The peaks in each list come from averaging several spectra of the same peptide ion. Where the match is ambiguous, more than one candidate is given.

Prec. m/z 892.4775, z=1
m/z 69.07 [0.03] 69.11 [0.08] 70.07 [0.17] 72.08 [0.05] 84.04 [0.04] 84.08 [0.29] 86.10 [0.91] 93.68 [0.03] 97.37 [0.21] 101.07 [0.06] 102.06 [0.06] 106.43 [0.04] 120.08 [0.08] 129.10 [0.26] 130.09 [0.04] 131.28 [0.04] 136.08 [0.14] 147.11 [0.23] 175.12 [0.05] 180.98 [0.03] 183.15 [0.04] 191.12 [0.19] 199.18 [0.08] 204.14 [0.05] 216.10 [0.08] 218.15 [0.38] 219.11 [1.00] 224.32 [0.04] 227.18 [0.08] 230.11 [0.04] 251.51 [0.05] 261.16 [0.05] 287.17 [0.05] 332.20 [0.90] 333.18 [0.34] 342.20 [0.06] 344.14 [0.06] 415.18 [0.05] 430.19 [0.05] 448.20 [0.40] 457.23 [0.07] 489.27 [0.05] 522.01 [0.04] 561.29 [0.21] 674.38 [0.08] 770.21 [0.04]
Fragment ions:
- y1, 147.11
- y2, 218.15
- y3, 333.18
- y4, 448.20
- y5, 561.29
- y6, 674.38
- b2, 219.11
- b3, 332.20
- y1-H2O, 129.10
- y4-H2O, 430.19
- a2, 191.12
- int(LI-CO), 199.18
- int(LI), 227.18
- int(FL), 261.16
- int(LID), 342.20
- int(IDD), 344.14
- int(IDDA), 415.18
- int(LIDD), 457.23
- int(FLID), 489.27
- immonium K-NH3, 84.08
- immonium L/I, 86.10
- immonium F, 120.08
Possible sequences: {"AFLIDDAK": "firm"}
Mods: none | Molecular formula: C41H65N9O13 | Theoretical neutral mass: 891.4702 Da | Explained intensity: 79% | Backbone bonds with an ion: 6 of 7 | Protein: 4-hydroxy-3-methylbut-2-enyl diphosphate reductase (ispH, P62623) | Order not fixed by the main ion series: A1-F2

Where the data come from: Organism: Escherichia coli. Ions fragmented via HCD.